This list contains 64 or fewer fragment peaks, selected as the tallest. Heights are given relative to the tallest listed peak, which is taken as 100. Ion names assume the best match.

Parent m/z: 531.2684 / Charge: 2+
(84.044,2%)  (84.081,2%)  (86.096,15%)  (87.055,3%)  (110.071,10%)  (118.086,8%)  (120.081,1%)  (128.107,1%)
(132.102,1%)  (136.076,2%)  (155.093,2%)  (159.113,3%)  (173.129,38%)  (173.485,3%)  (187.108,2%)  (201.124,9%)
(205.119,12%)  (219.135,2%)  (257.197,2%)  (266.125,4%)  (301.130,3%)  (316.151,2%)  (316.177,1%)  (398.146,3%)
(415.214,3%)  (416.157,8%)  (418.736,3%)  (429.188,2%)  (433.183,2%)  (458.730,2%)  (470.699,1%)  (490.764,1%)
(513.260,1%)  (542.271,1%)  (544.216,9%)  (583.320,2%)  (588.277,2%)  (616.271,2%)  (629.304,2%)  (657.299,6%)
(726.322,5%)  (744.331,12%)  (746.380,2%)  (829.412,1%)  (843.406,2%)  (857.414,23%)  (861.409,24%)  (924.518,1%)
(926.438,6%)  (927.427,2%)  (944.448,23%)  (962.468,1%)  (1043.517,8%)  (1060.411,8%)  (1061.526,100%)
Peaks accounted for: 118.086 y1, 205.119 y2, 583.320 y5, 746.380 y6, 861.409 y7, 201.124 b2, 316.151 b3, 616.271 b5, 744.331 b6, 857.414 b7, 944.448 b8, 187.108 y2-H2O, 843.406 y7-H2O, 726.322 b6-H2O, 926.438 b8-H2O, 927.427 b8-NH3, 173.129 a2, 588.277 a5, 1061.526 prec, 266.125 internal HQ, 301.130 internal YH, 416.157 internal DYH, 429.188 internal YHQ, 542.271 internal YHQL, 544.216 internal DYHQ, 84.044 immonium Q-NH3, 86.096 immonium L/I, 110.071 immonium H, 136.076 immonium Y
Peptide: SLDYHQLSV [confident]
Chemical formula: C47H72N12O16 | Error: +3.1 ppm | Intensity explained: 84% | Cleavages seen: 7 of 8 | Protein match: E3 ubiquitin-protein ligase DZIP3 (DZIP3, Q86Y13) | Position in protein: 559-567 | Measured neutral mass: 1060.522 Da

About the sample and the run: The analysed material came from Homo sapiens. Sample details: run type: fraction series; strain: SK-N-MC expressing HLA-A*02:01; material: cells; health: Ewing sarcoma; treatment: untreated; extract: HLA class I peptides (bb7.2 immunoprecipitation); fraction: 9. Undigested sample; no protease applied. The peptides were measured on Orbitrap Fusion.